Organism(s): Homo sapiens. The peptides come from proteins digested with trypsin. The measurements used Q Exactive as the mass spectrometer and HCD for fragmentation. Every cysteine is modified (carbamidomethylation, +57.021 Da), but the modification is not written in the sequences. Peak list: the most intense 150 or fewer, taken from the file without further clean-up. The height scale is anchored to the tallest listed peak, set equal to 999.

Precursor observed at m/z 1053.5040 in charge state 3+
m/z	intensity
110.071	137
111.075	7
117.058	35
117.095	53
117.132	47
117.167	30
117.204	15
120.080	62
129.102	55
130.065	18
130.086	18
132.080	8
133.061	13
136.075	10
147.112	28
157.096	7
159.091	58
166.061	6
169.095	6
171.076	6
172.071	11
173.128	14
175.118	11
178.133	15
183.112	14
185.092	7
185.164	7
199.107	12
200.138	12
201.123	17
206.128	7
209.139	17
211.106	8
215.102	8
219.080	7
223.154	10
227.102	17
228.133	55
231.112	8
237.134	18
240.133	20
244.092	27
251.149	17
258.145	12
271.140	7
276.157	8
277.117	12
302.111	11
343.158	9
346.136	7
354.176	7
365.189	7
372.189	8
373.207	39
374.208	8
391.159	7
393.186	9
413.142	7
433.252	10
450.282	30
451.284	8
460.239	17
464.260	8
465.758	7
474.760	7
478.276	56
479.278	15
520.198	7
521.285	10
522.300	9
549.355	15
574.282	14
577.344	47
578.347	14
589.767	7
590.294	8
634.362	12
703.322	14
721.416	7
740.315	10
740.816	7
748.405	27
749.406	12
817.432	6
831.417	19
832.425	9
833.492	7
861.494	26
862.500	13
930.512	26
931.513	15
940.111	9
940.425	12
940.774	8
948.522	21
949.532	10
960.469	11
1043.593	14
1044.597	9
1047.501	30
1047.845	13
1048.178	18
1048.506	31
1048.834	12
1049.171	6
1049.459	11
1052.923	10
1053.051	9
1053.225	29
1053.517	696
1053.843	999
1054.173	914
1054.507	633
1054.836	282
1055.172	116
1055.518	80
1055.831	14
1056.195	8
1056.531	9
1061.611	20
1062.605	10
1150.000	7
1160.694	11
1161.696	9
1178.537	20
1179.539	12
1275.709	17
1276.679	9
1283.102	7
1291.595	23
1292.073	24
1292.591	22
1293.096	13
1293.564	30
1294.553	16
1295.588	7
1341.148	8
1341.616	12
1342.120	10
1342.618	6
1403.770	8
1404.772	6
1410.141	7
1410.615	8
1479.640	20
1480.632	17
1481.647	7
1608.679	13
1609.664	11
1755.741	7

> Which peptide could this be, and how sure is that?
- LNIHVGNISLVDQFEWDMSEKENSPEK (prob. 0.99)

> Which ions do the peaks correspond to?
y(1) (147.112), y(2) (276.157), y(3) (373.207), y(4) (460.239), y(5) (574.282), y(6) (703.322), y(7) (831.417), y(8) (960.469), y(9) (1047.501), y(10) (1178.537), y(10)(2+) (589.767), y(11) (1293.564), y(12) (1479.640), y(12)(2+) (740.315), y(13) (1608.679), y(14) (1755.741), y(17)(2+) (1049.459), y(22)(2+) (1291.595), b(2) (228.133), b(4) (478.276), b(5) (577.344), b(6) (634.362), b(7) (748.405), b(8) (861.494), b(9) (948.522), b(9)(2+) (474.760), b(10) (1061.611), b(11) (1160.694), b(12) (1275.709), b(13) (1403.770), y(1)-H2O (129.102), y(1)-NH3 (130.086), y(2)-H2O (258.145), y(6)-H2O(2+) (343.158), b(2)-NH3 (211.106), b(9)-H2O (930.512), b(9)-H2O(2+) (465.758), b(10)-H2O (1043.593), b(10)-H2O(2+) (522.300), b(23)-NH3(2+) (1341.616), a(2) (200.138), a(4) (450.282), a(8) (833.492), int(VG) (157.096), int(GN) (172.071), int(IS-CO) (173.128), int(IS-H2O) (183.112), int(SP) (185.092), int(PE-CO) (199.107), int(IS) (201.123), int(HV-CO) (209.139), int(VD) (215.102), int(MS) (219.080), int(IH-CO) (223.154), int(PE) (227.102), int(HV) (237.134), int(DQ) (244.092), int(IH) (251.149), int(VGN) (271.140), int(FE) (277.117), int(WD) (302.111), int(KEN-H2O) (354.176), int(NIH) (365.189), int(KEN) (372.189), int(DQF) (391.159), int(NIHV) (464.260), H immonium (110.071), F immonium (120.080), W immonium (159.091), H immonium 13C (111.075), y(3) 13C (374.208), a(4) 13C (451.284), b(4) 13C (479.278), b(5) 13C (578.347), y(12)(2+) 13C (740.816), b(7) 13C (749.406), y(7) 13C (832.425), b(8) 13C (862.500), b(9)-H2O 13C (931.513), b(9) 13C (949.532), b(10)-H2O 13C (1044.597), y(9) 13C (1048.506), b(11) 13C (1161.696), y(10) 13C (1179.539), b(23)-NH3(2+) 13C (1342.120), b(23)-NH3(2+) 13C2 (1342.618), b(13) 13C (1404.772), y(12) 13C (1480.632), y(12) 13C2 (1481.647)

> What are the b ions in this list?
b2, b4, b5, b6, b7, b8, b9, b10, b11, b12 and b13.

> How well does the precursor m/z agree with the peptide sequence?
By calculation the m/z is 1053.5082, which means an error of -3.9 ppm.

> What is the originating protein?
SWI/SNF-related matrix-associated actin-dependent regulator of chromatin subfamily B member 1 (SMARCB1, Q12824), residues 266 to 292.

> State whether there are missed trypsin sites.
Missed sites: 1, after K21.